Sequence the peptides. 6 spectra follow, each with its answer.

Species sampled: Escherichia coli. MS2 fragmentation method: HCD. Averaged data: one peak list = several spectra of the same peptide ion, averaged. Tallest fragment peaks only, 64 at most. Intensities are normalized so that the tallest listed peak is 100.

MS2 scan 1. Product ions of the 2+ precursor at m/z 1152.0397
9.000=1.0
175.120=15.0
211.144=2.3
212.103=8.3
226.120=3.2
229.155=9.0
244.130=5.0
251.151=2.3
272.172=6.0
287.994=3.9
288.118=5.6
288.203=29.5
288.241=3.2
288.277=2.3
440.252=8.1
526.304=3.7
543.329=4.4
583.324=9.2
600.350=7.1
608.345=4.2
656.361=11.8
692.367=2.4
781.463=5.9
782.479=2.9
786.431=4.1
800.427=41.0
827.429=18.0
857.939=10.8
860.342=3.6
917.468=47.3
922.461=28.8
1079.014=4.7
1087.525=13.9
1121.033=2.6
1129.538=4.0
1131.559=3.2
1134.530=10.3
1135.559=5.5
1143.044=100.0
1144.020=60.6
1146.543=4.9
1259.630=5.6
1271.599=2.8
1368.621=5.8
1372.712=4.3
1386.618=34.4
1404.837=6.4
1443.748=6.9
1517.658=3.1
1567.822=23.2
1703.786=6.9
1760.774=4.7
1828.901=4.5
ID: EQSDEDRALLNDMWGPGLTR
Match confidence: secure, 99%
Modified residues: none | Theoretical neutral mass: 2302.0648 Da | Taxon: Escherichia coli
What each peak is: 175.120 [y1]; 212.103 [internal-GPG]; 526.304 [y5-NH3]; 543.329 [y5]; 583.324 [y6-NH3]; 600.350 [y6]; 786.431 [y7]; 800.427 [y14++]; 857.939 [y15++]; 860.342 [b7]; 917.468 [y8]; 922.461 [y16++]; 1079.014 [y19-NH3++]; 1087.525 [y19++]; 1143.044 [parent-H2O++]; 1146.543 [y10]; 1259.630 [y11]; 1271.599 [b11]; 1368.621 [b12-H2O]; 1372.712 [y12]; 1386.618 [b12]; 1443.748 [y13]; 1517.658 [b13]; 1760.774 [b15]

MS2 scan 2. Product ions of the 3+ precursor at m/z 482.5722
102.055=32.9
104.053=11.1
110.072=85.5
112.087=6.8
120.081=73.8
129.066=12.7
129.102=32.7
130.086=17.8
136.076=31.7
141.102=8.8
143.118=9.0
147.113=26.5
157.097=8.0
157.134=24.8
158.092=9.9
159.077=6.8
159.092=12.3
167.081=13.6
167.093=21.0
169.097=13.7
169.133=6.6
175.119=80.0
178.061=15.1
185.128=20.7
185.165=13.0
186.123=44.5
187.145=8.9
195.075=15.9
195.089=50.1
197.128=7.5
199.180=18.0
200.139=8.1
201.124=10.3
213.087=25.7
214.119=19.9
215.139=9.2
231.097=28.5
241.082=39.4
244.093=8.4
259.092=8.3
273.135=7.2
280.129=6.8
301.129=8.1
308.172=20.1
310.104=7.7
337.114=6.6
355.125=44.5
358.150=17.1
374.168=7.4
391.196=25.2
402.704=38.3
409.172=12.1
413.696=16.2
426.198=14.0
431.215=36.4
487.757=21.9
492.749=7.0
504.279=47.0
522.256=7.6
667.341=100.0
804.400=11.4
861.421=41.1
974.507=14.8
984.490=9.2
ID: EENVIGHYITDR
Match confidence: secure, 99%
Modified residues: none | Theoretical neutral mass: 1444.6947 Da | Taxon: Escherichia coli
What each peak is: 102.055 [a1]; 110.072 [H immonium]; 112.087 [R-NH3 immonium]; 136.076 [Y immonium]; 158.092 [y1-NH3]; 167.093 [internal-GH-CO]; 175.119 [y1]; 186.123 [internal-NV-CO]; 187.145 [internal-IT-CO]; 195.089 [internal-GH]; 197.128 [internal-IT-H2O]; 214.119 [internal-NV]; 215.139 [internal-IT]; 231.097 [a2]; 241.082 [b2-H2O]; 244.093 [internal-EN]; 259.092 [b2]; 273.135 [internal-HY-CO]; 301.129 [internal-HY]; 308.172 [internal-IGH]; 355.125 [b3-H2O]; 358.150 [internal-GHY]; 374.168 [y3-NH3]; 391.196 [y3]; 402.704 [y6++]; 431.215 [y7++]; 487.757 [y8++]; 504.279 [y4]; 667.341 [y5]; 804.400 [y6]; 861.421 [y7]; 974.507 [y8]

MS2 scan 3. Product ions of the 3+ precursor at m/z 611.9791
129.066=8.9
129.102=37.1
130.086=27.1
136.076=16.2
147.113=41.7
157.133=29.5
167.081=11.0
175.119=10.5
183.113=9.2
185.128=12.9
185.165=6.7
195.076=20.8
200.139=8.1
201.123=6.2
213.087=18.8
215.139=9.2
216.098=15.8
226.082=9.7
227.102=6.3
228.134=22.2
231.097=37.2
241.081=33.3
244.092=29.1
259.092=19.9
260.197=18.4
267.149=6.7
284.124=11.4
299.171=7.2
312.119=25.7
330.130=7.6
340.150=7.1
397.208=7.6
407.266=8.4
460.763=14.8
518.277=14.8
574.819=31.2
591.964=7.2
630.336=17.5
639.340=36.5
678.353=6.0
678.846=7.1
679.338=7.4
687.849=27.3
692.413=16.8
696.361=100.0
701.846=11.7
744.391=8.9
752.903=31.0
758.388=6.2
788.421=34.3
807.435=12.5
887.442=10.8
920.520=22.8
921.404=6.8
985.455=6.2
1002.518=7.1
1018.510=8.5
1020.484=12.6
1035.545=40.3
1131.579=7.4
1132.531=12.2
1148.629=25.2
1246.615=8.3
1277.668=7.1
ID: EEALNELDLDREFLK
Match confidence: secure, 99%
Modified residues: none | Theoretical neutral mass: 1832.9156 Da | Taxon: Escherichia coli
What each peak is: 129.102 [y1-H2O]; 130.086 [y1-NH3]; 147.113 [y1]; 157.133 [internal-AL-CO]; 185.128 [internal-AL]; 200.139 [internal-LN-CO]; 216.098 [internal-NE-CO]; 226.082 [internal-NE-H2O]; 228.134 [internal-LN]; 231.097 [a2]; 241.081 [b2-H2O]; 244.092 [internal-NE]; 259.092 [b2]; 260.197 [y2]; 299.171 [internal-ALN]; 312.119 [b3-H2O]; 330.130 [b3]; 407.266 [y3]; 460.763 [y7++]; 518.277 [y8++]; 574.819 [y9++]; 630.336 [y10-H2O++]; 639.340 [y10++]; 687.849 [y11-NH3++]; 692.413 [y5]; 696.361 [y11++]; 744.391 [y12-NH3++]; 752.903 [y12++]; 788.421 [y13++]; 807.435 [y6]; 920.520 [y7]; 1035.545 [y8]; 1148.629 [y9]; 1277.668 [y10]

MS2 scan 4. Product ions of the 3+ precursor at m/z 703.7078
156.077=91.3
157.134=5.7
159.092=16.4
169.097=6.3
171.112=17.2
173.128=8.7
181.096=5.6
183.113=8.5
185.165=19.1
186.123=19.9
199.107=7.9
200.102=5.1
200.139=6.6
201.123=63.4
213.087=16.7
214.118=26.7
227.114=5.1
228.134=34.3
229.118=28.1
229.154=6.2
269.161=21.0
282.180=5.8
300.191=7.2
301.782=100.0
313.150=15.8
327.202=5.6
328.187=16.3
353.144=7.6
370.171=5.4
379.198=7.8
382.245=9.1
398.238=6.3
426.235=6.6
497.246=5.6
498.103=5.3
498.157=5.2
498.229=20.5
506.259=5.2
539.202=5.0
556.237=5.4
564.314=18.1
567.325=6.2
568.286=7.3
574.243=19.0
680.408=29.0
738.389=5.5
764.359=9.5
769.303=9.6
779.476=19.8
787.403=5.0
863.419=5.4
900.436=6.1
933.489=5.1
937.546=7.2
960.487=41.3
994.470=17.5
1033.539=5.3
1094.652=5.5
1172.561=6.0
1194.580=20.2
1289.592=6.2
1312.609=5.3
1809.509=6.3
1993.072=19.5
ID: DLVVHPGAGNPDGTVLNALLH
Match confidence: secure, 99%
Modified residues: none | Theoretical neutral mass: 2108.1015 Da | Taxon: Escherichia coli
What each peak is: 156.077 [y1]; 201.123 [a2]; 229.118 [b2]; 269.161 [y2]; 300.191 [a3]; 327.202 [internal-VLN]; 328.187 [b3]; 382.245 [y3]; 398.238 [internal-VLNA]; 564.314 [b5]; 567.325 [y5]; 680.408 [y6]; 779.476 [y7]; 937.546 [y9]; 960.487 [b10]; 1172.561 [b12]

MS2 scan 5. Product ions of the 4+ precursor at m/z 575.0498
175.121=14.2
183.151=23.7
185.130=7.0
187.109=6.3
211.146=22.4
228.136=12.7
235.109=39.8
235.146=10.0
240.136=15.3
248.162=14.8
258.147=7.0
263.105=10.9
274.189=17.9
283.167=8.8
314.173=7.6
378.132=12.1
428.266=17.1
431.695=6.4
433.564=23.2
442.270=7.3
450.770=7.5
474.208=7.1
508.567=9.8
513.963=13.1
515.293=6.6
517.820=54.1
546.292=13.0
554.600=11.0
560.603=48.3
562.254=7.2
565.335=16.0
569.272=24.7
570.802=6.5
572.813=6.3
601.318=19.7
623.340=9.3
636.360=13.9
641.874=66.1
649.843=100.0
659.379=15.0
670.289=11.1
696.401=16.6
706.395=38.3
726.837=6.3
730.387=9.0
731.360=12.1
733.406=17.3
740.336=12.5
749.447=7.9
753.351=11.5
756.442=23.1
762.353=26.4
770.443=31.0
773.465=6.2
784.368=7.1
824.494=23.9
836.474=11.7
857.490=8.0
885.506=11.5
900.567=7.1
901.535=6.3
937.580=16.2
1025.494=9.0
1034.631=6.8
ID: EKDTPIKYEDETVLAHGPVR
Match confidence: probable, 90%
Modified residues: none | Theoretical neutral mass: 2296.1699 Da | Taxon: Escherichia coli
What each peak is: 175.121 [y1]; 240.136 [b2-H2O]; 258.147 [b2]; 274.189 [y2]; 283.167 [y5++]; 428.266 [y4]; 565.335 [y5]; 570.802 [parent-NH3++++]; 636.360 [y6]; 749.447 [y7]

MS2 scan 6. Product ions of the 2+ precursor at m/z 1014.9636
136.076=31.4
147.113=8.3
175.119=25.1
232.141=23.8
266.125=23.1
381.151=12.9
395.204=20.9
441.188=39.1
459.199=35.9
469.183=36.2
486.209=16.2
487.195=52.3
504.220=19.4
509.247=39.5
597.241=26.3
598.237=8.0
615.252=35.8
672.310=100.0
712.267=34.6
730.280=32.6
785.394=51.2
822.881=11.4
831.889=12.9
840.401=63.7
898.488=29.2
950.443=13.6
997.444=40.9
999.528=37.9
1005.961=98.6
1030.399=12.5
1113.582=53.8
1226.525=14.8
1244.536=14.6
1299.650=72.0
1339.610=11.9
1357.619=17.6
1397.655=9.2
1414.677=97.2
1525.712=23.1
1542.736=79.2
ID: EGYHQDWNTLIYNYGR
Match confidence: secure, 99%
Modified residues: none | Theoretical neutral mass: 2027.9126 Da | Taxon: Escherichia coli
What each peak is: 136.076 [Y immonium]; 175.119 [y1]; 232.141 [y2]; 266.125 [internal-HQ]; 381.151 [internal-HQD]; 395.204 [y3]; 459.199 [a4]; 469.183 [b4-H2O]; 486.209 [internal-GYHQ]; 487.195 [b4]; 509.247 [y4]; 597.241 [b5-H2O]; 598.237 [b5-H2O isotope]; 615.252 [b5]; 672.310 [y5]; 712.267 [b6-H2O]; 730.280 [b6]; 785.394 [y6]; 831.889 [y13-NH3++]; 840.401 [y13++]; 950.443 [y15++]; 999.528 [y8]; 1005.961 [parent-H2O++]; 1030.399 [b8]; 1226.525 [b10-H2O]; 1244.536 [b10]; 1299.650 [y10]; 1339.610 [b11-H2O]; 1357.619 [b11]; 1397.655 [y11-NH3]; 1414.677 [y11]; 1525.712 [y12-NH3]; 1542.736 [y12]